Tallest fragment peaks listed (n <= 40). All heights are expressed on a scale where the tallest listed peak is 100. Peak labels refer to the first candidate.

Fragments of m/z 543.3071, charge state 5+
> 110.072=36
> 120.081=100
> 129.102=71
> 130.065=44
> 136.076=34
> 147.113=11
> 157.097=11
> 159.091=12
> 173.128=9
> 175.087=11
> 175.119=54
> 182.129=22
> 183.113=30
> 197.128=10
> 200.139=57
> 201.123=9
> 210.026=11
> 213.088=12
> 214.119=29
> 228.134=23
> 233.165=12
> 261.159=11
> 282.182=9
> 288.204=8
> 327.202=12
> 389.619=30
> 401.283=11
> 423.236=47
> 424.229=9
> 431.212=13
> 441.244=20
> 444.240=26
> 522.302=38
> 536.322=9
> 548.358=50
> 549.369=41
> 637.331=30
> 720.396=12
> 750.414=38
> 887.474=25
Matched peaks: 110.072 Imm-H; 120.081 Imm-F; 173.128 internal-SL-CO; 175.119 y1; 183.113 internal-SL-H2O; 200.139 a2; 201.123 internal-SL; 214.119 internal-VN; 228.134 b2; 233.165 internal-FI-CO; 261.159 internal-FI; 288.204 y2; 327.202 b3; 423.236 b4-H2O; 441.244 b4; 444.240 y7²⁺; 522.302 y4; 536.322 b5-H2O; 637.331 y5; 720.396 b7-H2O; 750.414 y6; 887.474 y7
Ranking: {"QVVNIPSFIVRLDSQKHIDFSLR at M+1": "90%"}
PTMs: none
Molecular formula: C123H199N35O34
Theoretical neutral mass: 2710.4919 Da
Backbone bonds with an ion: 9 of 22
Taxon: Homo sapiens
Order not shown by the fragments: Q1-V2, I5-K16, F20-S21

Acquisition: Species of origin: Homo sapiens. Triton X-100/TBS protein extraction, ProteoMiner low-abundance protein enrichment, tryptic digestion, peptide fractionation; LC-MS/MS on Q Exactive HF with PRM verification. The peptides result from digestion with trypsin. Fragmentation used: HCD.